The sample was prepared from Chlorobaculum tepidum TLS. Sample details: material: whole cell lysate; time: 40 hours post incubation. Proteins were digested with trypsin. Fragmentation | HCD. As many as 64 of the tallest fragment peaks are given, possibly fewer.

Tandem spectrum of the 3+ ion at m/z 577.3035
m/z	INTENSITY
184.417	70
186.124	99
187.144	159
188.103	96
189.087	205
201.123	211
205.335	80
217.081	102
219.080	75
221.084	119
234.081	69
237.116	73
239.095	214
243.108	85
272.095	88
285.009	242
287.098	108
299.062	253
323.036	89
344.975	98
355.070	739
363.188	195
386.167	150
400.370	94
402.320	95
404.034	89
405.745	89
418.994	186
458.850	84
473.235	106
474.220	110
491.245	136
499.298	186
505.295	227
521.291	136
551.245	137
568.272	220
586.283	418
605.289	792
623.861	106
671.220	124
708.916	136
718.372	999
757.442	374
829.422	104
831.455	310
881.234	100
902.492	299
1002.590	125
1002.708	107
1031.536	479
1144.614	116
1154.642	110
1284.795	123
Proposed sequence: SLGDNVIEAIINQSEK
Est. probability: 0.99
Elemental formula: C73H124N20O28; Theoretical neutral mass: 1728.8894 Da; Bonds covered: 9 of 15; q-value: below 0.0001; Species: Chlorobaculum tepidum; Neutral mass: 1728.889 Da
Peak identities:
ion	m/z
int SE-CO	189.087
b2+	201.123
int SE	217.081
int NQ	243.108
int GDN	287.098
y3+	363.188
int GDNV	386.167
y4-H2O+	473.235
y4-NH3+	474.220
y4+	491.245
b6-H2O+	568.272
b6+	586.283
y5+	605.289
y6+	718.372
y7+	831.455
y8+	902.492
y9+	1031.536
y10+	1144.614